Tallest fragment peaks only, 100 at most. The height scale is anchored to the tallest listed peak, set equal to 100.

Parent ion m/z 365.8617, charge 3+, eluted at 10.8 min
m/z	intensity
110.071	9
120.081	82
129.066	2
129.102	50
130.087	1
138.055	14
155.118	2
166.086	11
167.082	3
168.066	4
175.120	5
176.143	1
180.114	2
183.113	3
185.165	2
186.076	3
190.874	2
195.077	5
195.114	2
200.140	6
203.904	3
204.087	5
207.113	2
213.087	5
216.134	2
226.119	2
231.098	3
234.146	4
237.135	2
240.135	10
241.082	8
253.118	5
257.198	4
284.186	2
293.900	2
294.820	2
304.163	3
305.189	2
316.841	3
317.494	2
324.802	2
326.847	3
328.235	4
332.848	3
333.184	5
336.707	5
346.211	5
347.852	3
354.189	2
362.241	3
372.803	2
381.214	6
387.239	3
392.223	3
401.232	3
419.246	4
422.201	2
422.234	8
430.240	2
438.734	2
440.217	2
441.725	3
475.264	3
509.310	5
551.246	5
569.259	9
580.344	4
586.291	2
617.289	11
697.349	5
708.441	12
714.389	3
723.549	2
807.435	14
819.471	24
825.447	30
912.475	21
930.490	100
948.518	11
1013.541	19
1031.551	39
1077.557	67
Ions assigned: y1 +F 166.09, y2 +S 253.12, y3 +K 381.21, y4 +K 509.31, y5 +A 580.34, y6 +K 708.44, y7²⁺ +E 419.25, b7²⁺ 422.23, b8 +S 930.49, y6-NH3²⁺ 346.21, y7-H2O 819.47, y8-H2O 948.52, b2-H2O 241.08, b5-H2O 569.26, b6-H2O 697.35, b7-H2O 825.45, b8-H2O 912.48, a2 231.10, int(KA) 200.14, int(KS) 216.13, int(KK) 257.20, int(KAK) 328.24, F immonium 120.08
Proposed sequence: EEEKAKKSF (99%)
Chemical formula: C48H78N12O17 | Calculated mass: 1094.5608 Da | Backbone bonds with an ion: 7 of 8 | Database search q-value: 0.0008 | Source protein: Uncharacterized protein C11orf96 (C11orf96, Q7Z7L8) | Location: 75-83 | Taxon: Homo sapiens | Order not shown by the fragments: none

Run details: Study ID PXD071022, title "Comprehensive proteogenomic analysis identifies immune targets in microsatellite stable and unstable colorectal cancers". Species sampled: Homo sapiens. The sample: material: primary tumor tissue (colon); clinical group: colorectal adenocarcinoma; extract: HLA class I peptides (W6/32 immunoprecipitation). The peptides under study were measured in the absence of a protease digestion step. Instrument for these spectra: Orbitrap Ascend.